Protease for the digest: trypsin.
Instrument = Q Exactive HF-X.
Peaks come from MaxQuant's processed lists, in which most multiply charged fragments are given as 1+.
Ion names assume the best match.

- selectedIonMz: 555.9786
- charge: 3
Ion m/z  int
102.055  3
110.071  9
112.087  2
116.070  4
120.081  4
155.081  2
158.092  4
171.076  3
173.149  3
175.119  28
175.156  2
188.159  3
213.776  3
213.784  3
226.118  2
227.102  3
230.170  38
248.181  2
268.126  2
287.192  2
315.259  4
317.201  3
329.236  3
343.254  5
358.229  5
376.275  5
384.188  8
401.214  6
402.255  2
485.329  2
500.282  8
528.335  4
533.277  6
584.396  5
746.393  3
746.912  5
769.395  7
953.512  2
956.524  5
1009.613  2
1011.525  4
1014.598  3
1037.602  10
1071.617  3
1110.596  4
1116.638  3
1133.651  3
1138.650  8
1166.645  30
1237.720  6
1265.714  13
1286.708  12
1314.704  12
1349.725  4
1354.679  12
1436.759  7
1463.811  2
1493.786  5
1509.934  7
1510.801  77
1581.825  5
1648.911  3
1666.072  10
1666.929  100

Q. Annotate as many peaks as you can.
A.
| m/z | ion |
|---|---|
| 230.170 | whole tag |
| 1166.645 | b6+ |
| 175.119 | y1+ |
| 1265.714 | b7+ |
| 1037.602 | b5+ |
| 1138.650 | a6+ |
| 500.282 | y4+ |
| 384.188 | y3-NH3+ |
| 1237.720 | a7+ |
| 533.277 | b3+ |
| 401.214 | y3+ |
| 1349.725 | y9+ |
| 158.092 | y1-NH3+ |
| 120.081 | F immonium |
| 102.055 | E immonium |
| 1133.651 | y7+ |
| 317.201 | b1+ |
| 1009.613 | a5+ |
| 112.087 | R-NH3 immonium |

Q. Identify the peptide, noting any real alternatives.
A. [+229.1629]-SSEFK[+229.1629]EVPER (high)

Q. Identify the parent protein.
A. Interferon regulatory factor 9 (IRF9, Q00978), residues 91 to 100.

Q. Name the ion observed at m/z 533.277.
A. Peak at m/z 533.277, assigned b3+: the first 3 residues (SSE), charge 1+.

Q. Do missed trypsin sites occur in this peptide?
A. Cleavage was missed after K5, for a total of 1.